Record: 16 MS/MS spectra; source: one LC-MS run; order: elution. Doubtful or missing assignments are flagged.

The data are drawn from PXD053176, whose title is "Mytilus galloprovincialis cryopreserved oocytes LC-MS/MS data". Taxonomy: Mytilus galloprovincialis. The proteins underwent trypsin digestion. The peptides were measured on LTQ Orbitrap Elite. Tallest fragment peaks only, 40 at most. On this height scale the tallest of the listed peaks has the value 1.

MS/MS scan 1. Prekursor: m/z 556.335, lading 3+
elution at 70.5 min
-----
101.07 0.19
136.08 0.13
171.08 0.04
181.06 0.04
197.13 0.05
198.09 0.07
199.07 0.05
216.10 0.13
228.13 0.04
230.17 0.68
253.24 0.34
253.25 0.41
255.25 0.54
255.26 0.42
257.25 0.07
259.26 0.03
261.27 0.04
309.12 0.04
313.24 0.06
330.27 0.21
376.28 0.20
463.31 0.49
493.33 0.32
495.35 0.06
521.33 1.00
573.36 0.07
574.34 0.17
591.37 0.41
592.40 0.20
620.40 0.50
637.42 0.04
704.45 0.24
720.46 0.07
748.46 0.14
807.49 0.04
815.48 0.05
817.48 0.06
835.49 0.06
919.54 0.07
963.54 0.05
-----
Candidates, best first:
  K(tmt)YVQSQLQSK(tmt) (prob. 0.95)
Modifications: a TMT 6/10/11-plex tag on K1 and a TMT 6/10/11-plex tag on K10
Molecular formula: C69[13C]8H129N17[15N]2O21
Intensity explained: 71%
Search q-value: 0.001
Protein: Vitellogenin (MGAL_10B083961, A0A8B6F3S5)
Annotation:
- y1+, 376.28
- y2+, 463.31
- y3+, 591.37
- y4+, 704.45
- y6+, 919.54
- b2+, 521.33
- b3+, 620.40
- b4+, 748.46
- b5+, 835.49
- b6+, 963.54
- y3-H2O+, 573.36
- y3-NH3+, 574.34
- y5-NH3+, 815.48
- b5-H2O+, 817.48
- a1+, 330.27
- a2+, 493.33
- a3+, 592.40
- a4+, 720.46
- a5+, 807.49
- int. QS-H2O, 198.09
- int. QS, 216.10
- int. VQ, 228.13
- imm. Q, 101.07
- imm. Y, 136.08
- tag ion, 230.17

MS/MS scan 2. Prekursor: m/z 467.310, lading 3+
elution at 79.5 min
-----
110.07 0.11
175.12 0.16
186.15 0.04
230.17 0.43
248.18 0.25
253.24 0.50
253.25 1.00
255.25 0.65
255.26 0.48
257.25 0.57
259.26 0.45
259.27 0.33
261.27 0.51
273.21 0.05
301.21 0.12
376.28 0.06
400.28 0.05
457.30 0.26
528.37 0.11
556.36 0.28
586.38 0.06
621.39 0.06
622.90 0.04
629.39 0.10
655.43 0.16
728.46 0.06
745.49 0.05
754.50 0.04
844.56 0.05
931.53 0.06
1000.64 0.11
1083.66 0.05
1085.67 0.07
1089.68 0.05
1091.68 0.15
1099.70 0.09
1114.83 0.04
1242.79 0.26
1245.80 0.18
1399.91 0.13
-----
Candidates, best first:
  (tmt)-AVGVVVNK(tmt)R (prob. 0.99)
Modifications: a TMT 6/10/11-plex tag on the N-terminus and a TMT 6/10/11-plex tag on K8
Molecular formula: C57[13C]8H116N16[15N]2O15
Intensity explained: 26%
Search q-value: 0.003
Protein: Large ribosomal subunit protein eL21 (MGAL_10B025907, A0A8B6DM16)
Annotation:
- y1+, 175.12
- y4+, 745.49
- y5+, 844.56
- y7+, 1000.64
- b1+, 301.21
- b2+, 400.28
- b3+, 457.30
- b4+, 556.36
- b5+, 655.43
- b6+, 754.50
- y3-NH3+, 629.39
- y4-NH3+, 728.46
- a1+, 273.21
- a4+, 528.37
- p+, 1399.91
- tag ion, 230.17

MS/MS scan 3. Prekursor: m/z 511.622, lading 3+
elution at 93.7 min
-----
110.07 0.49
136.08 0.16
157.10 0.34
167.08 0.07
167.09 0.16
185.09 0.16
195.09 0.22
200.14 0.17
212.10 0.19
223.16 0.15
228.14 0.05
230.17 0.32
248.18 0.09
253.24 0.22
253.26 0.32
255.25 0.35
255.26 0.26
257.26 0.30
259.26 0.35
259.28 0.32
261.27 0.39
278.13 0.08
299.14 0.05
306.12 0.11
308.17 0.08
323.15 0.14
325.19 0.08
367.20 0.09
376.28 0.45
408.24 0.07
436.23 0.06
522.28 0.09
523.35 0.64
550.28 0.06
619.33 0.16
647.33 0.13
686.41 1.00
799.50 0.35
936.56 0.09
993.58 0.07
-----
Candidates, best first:
  SPNLQGHIYFK(tmt) (prob. 0.99)
Modifications: a TMT 6/10/11-plex tag on K11
Molecular formula: C69[13C]4H110N17[15N]O18
Intensity explained: 62%
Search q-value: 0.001
Protein: Vitellogenin (MGAL_10B083961, A0A8B6F3S5)
Annotation:
- y1+, 376.28
- y2+, 523.35
- y3+, 686.41
- y4+, 799.50
- y5+, 936.56
- y6+, 993.58
- b2+, 185.09
- b3+, 299.14
- b2-H2O+, 167.08
- a2+, 157.10
- int. GH-CO, 167.09
- int. GH, 195.09
- int. NL-CO, 200.14
- int. PN, 212.10
- int. NL, 228.14
- int. GHI, 308.17
- int. QGH, 323.15
- int. PNL, 325.19
- int. LQGH, 436.23
- int. PNLQGH, 647.33
- imm. H, 110.07
- imm. Y, 136.08
- tag ion, 230.17

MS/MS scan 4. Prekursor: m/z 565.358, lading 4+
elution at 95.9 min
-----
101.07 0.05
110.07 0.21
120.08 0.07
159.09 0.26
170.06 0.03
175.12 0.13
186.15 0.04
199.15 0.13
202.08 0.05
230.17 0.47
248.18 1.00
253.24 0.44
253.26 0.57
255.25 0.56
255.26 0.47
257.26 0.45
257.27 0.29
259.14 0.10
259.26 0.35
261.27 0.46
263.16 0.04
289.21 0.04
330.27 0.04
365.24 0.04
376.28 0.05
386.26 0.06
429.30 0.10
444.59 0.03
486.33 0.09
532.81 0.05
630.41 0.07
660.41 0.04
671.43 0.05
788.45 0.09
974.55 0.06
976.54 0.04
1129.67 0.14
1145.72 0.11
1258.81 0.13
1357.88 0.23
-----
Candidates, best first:
  AK(tmt)GTSNIVLQK(tmt)TAVITR (prob. 0.90)
Modifications: a TMT 6/10/11-plex tag on K2 and a TMT 6/10/11-plex tag on K11
Molecular formula: C94[13C]8H182N26[15N]2O28
Intensity explained: 20%
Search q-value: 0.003
Protein: Vitellogenin domain-containing protein (MGAL_10B076141, A0A8B6HLJ4)
Annotation:
- y1+, 175.12
- y6+, 660.41
- y8+, 1145.72
- y9+, 1258.81
- y10+, 1357.88
- b2+, 429.30
- b3+, 486.33
- b6+, 788.45
- y2-NH3+, 259.14
- imm. Q, 101.07
- tag ion, 230.17

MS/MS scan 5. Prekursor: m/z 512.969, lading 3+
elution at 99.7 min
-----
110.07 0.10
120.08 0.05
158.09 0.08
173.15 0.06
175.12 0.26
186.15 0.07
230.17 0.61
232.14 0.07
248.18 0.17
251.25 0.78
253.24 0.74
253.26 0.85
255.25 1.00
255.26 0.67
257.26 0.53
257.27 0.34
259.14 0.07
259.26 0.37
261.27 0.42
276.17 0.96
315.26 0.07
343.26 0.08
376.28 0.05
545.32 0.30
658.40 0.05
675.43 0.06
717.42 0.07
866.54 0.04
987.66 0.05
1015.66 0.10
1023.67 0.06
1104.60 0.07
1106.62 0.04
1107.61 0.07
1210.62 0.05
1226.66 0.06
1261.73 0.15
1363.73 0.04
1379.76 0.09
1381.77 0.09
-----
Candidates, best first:
  (tmt)-LSDLK(tmt)MDTR (prob. 0.99)
Modifications: a TMT 6/10/11-plex tag on the N-terminus and a TMT 6/10/11-plex tag on K5
Molecular formula: C60[13C]8H119N15[15N]2O20S
Intensity explained: 30%
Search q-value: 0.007
Annotation:
- y1+, 175.12
- y2+, 276.17
- y7+, 1107.61
- b1+, 343.26
- b3+, 545.32
- b4+, 658.40
- b5+, 1015.66
- b7+, 1261.73
- y1-NH3+, 158.09
- y2-NH3+, 259.14
- a1+, 315.26
- a5+, 987.66
- int. DLK(tmt)M, 717.42
- tag ion, 230.17

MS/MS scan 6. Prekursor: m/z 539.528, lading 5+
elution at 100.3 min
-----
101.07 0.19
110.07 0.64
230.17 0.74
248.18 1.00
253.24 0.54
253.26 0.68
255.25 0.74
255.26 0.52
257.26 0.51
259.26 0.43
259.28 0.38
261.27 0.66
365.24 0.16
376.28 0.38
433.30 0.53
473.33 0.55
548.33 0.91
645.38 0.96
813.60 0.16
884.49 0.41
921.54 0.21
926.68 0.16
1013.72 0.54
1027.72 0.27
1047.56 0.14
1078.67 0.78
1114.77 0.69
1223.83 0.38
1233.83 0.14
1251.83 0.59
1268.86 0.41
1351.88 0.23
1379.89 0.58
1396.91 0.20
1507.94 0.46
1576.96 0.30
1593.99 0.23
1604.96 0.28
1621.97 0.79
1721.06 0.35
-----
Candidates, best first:
  (tmt)-K(tmt)LILTSHQQNVQLSPN(deam)GK(tmt) (prob. 0.90)
Modifications: a TMT 6/10/11-plex tag on the N-terminus, a TMT 6/10/11-plex tag on K1, deamidation on N16 and a TMT 6/10/11-plex tag on K18
Molecular formula: C111[13C]12H208N29[15N]3O34
Intensity explained: 50%
Annotation:
- y1+, 376.28
- y2+, 433.30
- y3+, 548.33
- y4+, 645.38
- b3+, 813.60
- b4+, 926.68
- b6+, 1114.77
- b7+, 1251.83
- b8+, 1379.89
- b9+, 1507.94
- b10+, 1621.97
- b11+, 1721.06
- b7-H2O+, 1233.83
- b10-NH3+, 1604.96
- a7+, 1223.83
- a8+, 1351.88
- a10+, 1593.99
- imm. Q, 101.07
- imm. H, 110.07
- tag ion, 230.17

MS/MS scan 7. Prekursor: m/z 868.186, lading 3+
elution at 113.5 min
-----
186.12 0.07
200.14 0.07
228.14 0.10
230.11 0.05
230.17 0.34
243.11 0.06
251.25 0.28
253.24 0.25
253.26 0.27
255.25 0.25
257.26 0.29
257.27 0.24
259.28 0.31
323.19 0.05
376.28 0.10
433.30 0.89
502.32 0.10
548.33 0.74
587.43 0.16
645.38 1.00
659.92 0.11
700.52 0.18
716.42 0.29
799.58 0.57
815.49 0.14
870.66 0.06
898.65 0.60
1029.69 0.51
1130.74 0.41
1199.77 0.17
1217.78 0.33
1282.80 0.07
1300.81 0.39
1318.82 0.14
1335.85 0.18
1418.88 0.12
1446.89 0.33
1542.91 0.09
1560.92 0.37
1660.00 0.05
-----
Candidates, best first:
  (tmt)-K(tmt)LVVMTSTQNVQVAPN(deam)GK(tmt) (prob. 0.99)
Modifications: a TMT 6/10/11-plex tag on the N-terminus, a TMT 6/10/11-plex tag on K1, deamidation on N16 and a TMT 6/10/11-plex tag on K18
Molecular formula: C106[13C]12H203N26[15N]3O33S
Intensity explained: 79%
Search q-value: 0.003
Annotation:
- y1+, 376.28
- y2+, 433.30
- y3+, 548.33
- y4+, 645.38
- y4++, 323.19
- y5+, 716.42
- y6+, 815.49
- b1+, 587.43
- b2+, 700.52
- b3+, 799.58
- b4+, 898.65
- b5+, 1029.69
- b6+, 1130.74
- b7+, 1217.78
- b8+, 1318.82
- b8++, 659.92
- b9+, 1446.89
- b10+, 1560.92
- b11+, 1660.00
- b7-H2O+, 1199.77
- b8-H2O+, 1300.81
- b10-H2O+, 1542.91
- a4+, 870.66
- a9+, 1418.88
- int. VQ-CO, 200.14
- int. VQ, 228.14
- int. TQ, 230.11
- int. QN, 243.11
- tag ion, 230.17

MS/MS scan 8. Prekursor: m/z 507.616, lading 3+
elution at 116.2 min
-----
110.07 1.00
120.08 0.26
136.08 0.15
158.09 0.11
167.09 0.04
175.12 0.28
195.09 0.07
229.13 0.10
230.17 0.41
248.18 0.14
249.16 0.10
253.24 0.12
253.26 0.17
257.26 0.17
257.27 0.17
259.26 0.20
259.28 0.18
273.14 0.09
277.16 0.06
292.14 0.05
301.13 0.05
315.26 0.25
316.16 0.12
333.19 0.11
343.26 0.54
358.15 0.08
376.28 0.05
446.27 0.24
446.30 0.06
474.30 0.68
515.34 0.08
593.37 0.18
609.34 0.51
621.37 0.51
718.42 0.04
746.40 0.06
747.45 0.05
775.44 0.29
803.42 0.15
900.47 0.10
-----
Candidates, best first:
  (tmt)-IMFPGHYLSAR (prob. 0.75)
  another sequence or form (prob. 0.25)
Annotation:
- y1+, 175.12
- y3+, 333.19
- y4+, 446.27
- y5+, 609.34
- y6+, 746.40
- y7+, 803.42
- y8+, 900.47
- b1+, 343.26
- b2+, 474.30
- b3+, 621.37
- b4+, 718.42
- b5+, 775.44
- y1-NH3+, 158.09
- y2-NH3+, 229.13
- y3-NH3+, 316.16
- a1+, 315.26
- a2+, 446.30
- a3+, 593.37
- a5+, 747.45
- int. GH-CO, 167.09
- int. GH, 195.09
- int. YL-CO, 249.16
- int. HY-CO, 273.14
- int. YL, 277.16
- int. PGH, 292.14
- int. HY, 301.13
- int. GHY, 358.15
- imm. H, 110.07
- imm. F, 120.08
- imm. Y, 136.08
- tag ion, 230.17

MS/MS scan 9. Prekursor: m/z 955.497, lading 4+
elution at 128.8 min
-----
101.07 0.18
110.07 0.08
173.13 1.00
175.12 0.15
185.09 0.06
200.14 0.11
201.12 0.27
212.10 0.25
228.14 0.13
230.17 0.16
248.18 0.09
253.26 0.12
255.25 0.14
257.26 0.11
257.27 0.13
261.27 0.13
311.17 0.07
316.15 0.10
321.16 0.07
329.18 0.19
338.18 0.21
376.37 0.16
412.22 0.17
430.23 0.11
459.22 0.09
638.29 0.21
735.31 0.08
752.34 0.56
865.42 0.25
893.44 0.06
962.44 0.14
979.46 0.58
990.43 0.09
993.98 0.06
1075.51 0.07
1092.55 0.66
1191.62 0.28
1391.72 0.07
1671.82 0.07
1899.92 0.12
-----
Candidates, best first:
  SIQTVSLDLSHQSK(tmt)DTTNENSLVLNINGNEYR (prob. 0.90)
Modifications: a TMT 6/10/11-plex tag on K14
Molecular formula: C158[13C]4H265N46[15N]O59
Intensity explained: 77%
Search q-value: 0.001
Protein: Vitellinogen open beta-sheet domain-containing protein (MGAL_10B011716, A0A8B6HL13)
Annotation:
- y1+, 175.12
- y2+, 338.18
- y5+, 638.29
- y6+, 752.34
- y7+, 865.42
- y8+, 979.46
- y9+, 1092.55
- y10+, 1191.62
- b2+, 201.12
- b3+, 329.18
- b4+, 430.23
- y2-NH3+, 321.16
- y6-NH3+, 735.31
- y8-NH3+, 962.44
- y9-NH3+, 1075.51
- b3-H2O+, 311.17
- b4-H2O+, 412.22
- a2+, 173.13
- int. LN-CO, 200.14
- int. LN, 228.14
- int. SLD, 316.15
- imm. Q, 101.07
- imm. H, 110.07
- tag ion, 230.17

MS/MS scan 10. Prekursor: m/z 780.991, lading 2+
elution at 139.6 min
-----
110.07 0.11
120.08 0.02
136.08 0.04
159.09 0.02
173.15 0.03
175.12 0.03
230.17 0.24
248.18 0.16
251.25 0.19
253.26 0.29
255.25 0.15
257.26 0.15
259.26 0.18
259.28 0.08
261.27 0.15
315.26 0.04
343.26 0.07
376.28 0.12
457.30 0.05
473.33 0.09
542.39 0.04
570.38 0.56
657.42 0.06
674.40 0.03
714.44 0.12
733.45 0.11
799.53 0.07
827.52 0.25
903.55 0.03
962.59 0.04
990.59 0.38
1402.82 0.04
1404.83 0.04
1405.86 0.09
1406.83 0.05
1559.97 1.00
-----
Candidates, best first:
  (tmt)-LNLSGLYPPK(tmt) selected as M+1 (prob. 0.99)
Modifications: a TMT 6/10/11-plex tag on the N-terminus and a TMT 6/10/11-plex tag on K10
Molecular formula: C68[13C]8H124N14[15N]2O18
Intensity explained: 64%
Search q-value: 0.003
Protein: Tripartite motif-containing protein 2/3 (MGAL_10B036436, A0A8B6EG28)
Annotation:
- y1+, 376.28
- y2+, 473.33
- y4+, 733.45
- y6+, 903.55
- b1+, 343.26
- b2+, 457.30
- b3+, 570.38
- b4+, 657.42
- b5+, 714.44
- b6+, 827.52
- b7+, 990.59
- a1+, 315.26
- a3+, 542.39
- a6+, 799.53
- a7+, 962.59
- p+, 1559.97
- imm. Y, 136.08
- tag ion, 230.17

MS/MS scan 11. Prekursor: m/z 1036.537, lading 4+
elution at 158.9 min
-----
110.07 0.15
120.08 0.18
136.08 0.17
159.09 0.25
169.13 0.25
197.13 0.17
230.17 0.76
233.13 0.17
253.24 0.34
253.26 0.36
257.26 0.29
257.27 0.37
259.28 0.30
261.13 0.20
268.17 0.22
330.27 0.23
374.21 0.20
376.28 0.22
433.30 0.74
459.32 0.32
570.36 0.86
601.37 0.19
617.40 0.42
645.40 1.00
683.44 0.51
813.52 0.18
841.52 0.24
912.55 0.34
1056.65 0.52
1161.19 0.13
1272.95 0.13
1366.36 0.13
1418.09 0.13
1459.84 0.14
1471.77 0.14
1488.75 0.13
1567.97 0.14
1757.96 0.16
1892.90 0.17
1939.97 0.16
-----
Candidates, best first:
  K(tmt)TWPVALGTGFGLGMGYSNC(cam)QNDFQQPYLLHGK(tmt) (prob. 0.50)
  (tmt)-KTWPVALGTGFGLGMGYSNC(cam)QNDFQQPYLLHGK(tmt) (prob. 0.40)
The peaks do not settle the modification site.
Annotation for the leading candidate:
- y1+, 376.28
- y2+, 433.30
- y3+, 570.36
- y4+, 683.44
- y7+, 1056.65
- y10+, 1459.84
- b2+, 459.32
- b3+, 645.40
- b5+, 841.52
- b6+, 912.55
- a1+, 330.27
- a3+, 617.40
- a5+, 813.52
- int. PV-CO, 169.13
- int. PV, 197.13
- int. PY-CO, 233.13
- int. PY, 261.13
- int. PVA, 268.17
- int. PYL, 374.21
- imm. H, 110.07
- imm. F, 120.08
- imm. Y, 136.08
- imm. W, 159.09
- tag ion, 230.17

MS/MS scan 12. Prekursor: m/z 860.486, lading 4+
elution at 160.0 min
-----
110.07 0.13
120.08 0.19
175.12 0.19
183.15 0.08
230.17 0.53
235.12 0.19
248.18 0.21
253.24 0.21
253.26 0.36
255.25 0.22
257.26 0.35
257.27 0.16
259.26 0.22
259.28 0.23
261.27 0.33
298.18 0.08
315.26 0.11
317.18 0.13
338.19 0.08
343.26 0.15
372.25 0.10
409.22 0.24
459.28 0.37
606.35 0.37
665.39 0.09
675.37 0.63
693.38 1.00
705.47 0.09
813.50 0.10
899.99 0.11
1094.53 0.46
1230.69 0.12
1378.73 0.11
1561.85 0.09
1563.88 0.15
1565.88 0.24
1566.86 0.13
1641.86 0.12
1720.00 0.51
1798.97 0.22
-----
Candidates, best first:
  (tmt)-AASFSPPPISFIPVPHLK(tmt)PNYPVDAYR (prob. 0.40)
  another sequence or form (prob. 0.60)
Annotation:
- y1+, 175.12
- y2+, 338.19
- y3+, 409.22
- y9+, 1094.53
- y13++, 899.99
- b2+, 372.25
- b3+, 459.28
- b4+, 606.35
- b5+, 693.38
- b5-H2O+, 675.37
- a5+, 665.39
- int. PH, 235.12
- int. PIS, 298.18
- int. PHLK(tmt), 705.47
- imm. H, 110.07
- imm. F, 120.08
- tag ion, 230.17

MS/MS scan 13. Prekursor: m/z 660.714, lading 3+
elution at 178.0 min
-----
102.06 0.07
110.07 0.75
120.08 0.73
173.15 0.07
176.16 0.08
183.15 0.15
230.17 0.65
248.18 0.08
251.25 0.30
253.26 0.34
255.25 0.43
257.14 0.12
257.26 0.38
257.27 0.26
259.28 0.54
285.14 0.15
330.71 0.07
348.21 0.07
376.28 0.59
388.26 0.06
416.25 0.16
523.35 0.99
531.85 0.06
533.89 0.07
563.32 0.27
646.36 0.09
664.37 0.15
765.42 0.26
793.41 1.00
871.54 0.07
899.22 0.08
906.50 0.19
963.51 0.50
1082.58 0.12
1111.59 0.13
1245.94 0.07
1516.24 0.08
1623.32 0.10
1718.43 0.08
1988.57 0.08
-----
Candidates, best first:
  (tmt)-WFTEIGFPIHFK(tmt) (prob. 0.99)
Modifications: a TMT 6/10/11-plex tag on the N-terminus and a TMT 6/10/11-plex tag on K12
Molecular formula: C94[13C]8H144N18[15N]2O20
Intensity explained: 66%
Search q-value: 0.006
Protein: Vitellogenin (MGAL_10B083961, A0A8B6F3S5)
Annotation:
- y1+, 376.28
- y2+, 523.35
- y3++, 330.71
- b1+, 416.25
- b2+, 563.32
- b3+, 664.37
- b4+, 793.41
- b5+, 906.50
- b6+, 963.51
- b3-H2O+, 646.36
- a1+, 388.26
- a4+, 765.42
- int. HF-CO, 257.14
- int. HF, 285.14
- int. PIH, 348.21
- imm. E, 102.06
- imm. H, 110.07
- imm. F, 120.08
- tag ion, 230.17

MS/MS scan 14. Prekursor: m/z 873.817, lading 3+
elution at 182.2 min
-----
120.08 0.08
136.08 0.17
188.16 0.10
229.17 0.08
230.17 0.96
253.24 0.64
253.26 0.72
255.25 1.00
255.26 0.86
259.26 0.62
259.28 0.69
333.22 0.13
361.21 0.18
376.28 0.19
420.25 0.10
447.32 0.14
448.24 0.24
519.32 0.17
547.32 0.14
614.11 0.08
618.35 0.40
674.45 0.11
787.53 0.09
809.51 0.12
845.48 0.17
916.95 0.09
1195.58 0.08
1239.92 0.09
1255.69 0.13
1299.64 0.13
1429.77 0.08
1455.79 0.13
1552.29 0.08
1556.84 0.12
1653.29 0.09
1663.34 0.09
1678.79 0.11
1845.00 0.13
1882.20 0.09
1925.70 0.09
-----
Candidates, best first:
  (tmt)-MSVAINAFTVTAYPDINIAK(tmt) and a sodium ion in place of a proton (+21.982 Da), position not fixed by the fragments (prob. 0.90)
Protein: Vitellogenin (MGAL_10B083961, A0A8B6F3S5)
Annotation:
- y1+, 376.28
- y2+, 447.32
- y4+, 674.45
- y5+, 787.53
- y9+, 1255.69
- y11+, 1455.79
- y12+, 1556.84
- b1+, 361.21
- b2+, 448.24
- b3+, 547.32
- b4+, 618.35
- b6+, 845.48
- a1+, 333.22
- a2+, 420.25
- a3+, 519.32
- imm. F, 120.08
- imm. Y, 136.08
- tag ion, 230.17

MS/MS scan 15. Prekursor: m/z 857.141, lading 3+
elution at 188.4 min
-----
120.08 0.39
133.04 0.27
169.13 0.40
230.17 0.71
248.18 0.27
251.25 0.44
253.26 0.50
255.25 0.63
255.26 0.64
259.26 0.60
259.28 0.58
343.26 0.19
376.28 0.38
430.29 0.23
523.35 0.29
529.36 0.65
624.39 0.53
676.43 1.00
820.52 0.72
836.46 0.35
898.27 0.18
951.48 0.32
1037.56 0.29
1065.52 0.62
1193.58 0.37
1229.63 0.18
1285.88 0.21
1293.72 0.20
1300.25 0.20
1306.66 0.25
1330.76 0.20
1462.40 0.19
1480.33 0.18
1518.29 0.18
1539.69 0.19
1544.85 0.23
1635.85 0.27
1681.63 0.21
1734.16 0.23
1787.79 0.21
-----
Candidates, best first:
  (tmt)-LSVFC(cam)N(deam)NQLILGC(cam)PVTFK(tmt) (prob. 0.90)
  (tmt)-LSVFC(cam)NN(deam)QLILGC(cam)PVTFK(tmt) (prob. 0.05)
The peaks do not settle the modification site.
Modifications: a TMT 6/10/11-plex tag on the N-terminus, carbamidomethylation on C5, deamidation on N6, carbamidomethylation on C13 and a TMT 6/10/11-plex tag on K18
Molecular formula: C111[13C]8H191N25[15N]2O31S2
Intensity explained: 51%
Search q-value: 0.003
Protein: Filamin (MGAL_10B000650, A0A8B6DL76)
Annotation for the leading candidate:
- y1+, 376.28
- y2+, 523.35
- y3+, 624.39
- y5+, 820.52
- y7+, 1037.56
- b1+, 343.26
- b2+, 430.29
- b3+, 529.36
- b4+, 676.43
- b5+, 836.46
- b6+, 951.48
- b7+, 1065.52
- b8+, 1193.58
- b9+, 1306.66
- imm. F, 120.08
- imm. C(cam), 133.04
- tag ion, 230.17

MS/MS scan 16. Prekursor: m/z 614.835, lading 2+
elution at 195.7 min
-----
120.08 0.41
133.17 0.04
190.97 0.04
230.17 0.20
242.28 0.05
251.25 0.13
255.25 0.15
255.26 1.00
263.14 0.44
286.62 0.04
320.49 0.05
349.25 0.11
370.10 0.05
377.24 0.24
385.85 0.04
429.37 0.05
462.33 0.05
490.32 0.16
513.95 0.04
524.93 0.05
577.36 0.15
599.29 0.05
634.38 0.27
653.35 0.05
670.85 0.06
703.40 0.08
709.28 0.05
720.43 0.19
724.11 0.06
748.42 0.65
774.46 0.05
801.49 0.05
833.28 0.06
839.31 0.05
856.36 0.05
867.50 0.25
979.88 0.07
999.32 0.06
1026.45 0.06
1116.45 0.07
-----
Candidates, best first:
  (tmt)-FLSGNFAPF (prob. 0.99)
Modifications: a TMT 6/10/11-plex tag on the N-terminus
Molecular formula: C58[13C]4H86N11[15N]O14
Intensity explained: 50%
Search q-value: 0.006
Protein: Protocadherin Fat 4 (MGAL_10B063064, A0A8B6DLH2)
Annotation:
- y2+, 263.14
- b1+, 377.24
- b2+, 490.32
- b3+, 577.36
- b4+, 634.38
- b5+, 748.42
- a1+, 349.25
- a2+, 462.33
- a5+, 720.43
- imm. F, 120.08
- tag ion, 230.17